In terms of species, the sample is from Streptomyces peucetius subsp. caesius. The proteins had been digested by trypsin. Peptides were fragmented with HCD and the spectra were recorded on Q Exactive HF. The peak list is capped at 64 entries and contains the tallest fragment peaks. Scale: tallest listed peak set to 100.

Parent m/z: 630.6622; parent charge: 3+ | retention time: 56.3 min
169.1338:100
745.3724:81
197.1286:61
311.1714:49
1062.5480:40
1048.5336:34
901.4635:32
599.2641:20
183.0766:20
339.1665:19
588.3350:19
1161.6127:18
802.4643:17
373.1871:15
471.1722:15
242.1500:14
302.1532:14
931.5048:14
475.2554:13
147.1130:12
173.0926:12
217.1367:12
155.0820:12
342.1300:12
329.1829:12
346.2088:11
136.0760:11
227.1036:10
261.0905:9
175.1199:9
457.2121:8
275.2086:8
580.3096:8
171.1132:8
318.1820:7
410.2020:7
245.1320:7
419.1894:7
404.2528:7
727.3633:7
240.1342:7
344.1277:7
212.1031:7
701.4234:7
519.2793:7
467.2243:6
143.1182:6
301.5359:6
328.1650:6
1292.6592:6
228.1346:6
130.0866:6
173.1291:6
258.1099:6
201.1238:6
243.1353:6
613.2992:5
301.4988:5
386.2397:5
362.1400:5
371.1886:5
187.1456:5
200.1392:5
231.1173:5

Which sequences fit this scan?
EAGVAGIMLFGVPEDEKK 99%

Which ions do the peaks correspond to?
130.0866 (y1-NH3+); 147.1130 (y1+); 173.0926 (a2+); 183.0766 (b2-H2O+); 228.1346 (AGV internal); 242.1500 (AGI internal); 258.1099 (b3+); 275.2086 (y2+); 302.1532 (GIM internal); 318.1820 (LFG internal); 339.1665 (b4-H2O+); 342.1300 (PED internal); 373.1871 (y6++); 386.2397 (y3-H2O+); 404.2528 (y3+); 410.2020 (b5-H2O+); 467.2243 (b6-H2O+); 471.1722 (PEDE internal); 519.2793 (y4+); 580.3096 (b7-H2O+); 599.2641 (PEDEK internal); 727.3633 (y6-H2O+); 745.3724 (y6+); 901.4635 (y8+); 1048.5336 (y9+); 1161.6127 (y10+); 1292.6592 (y11+)

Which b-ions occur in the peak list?
b3.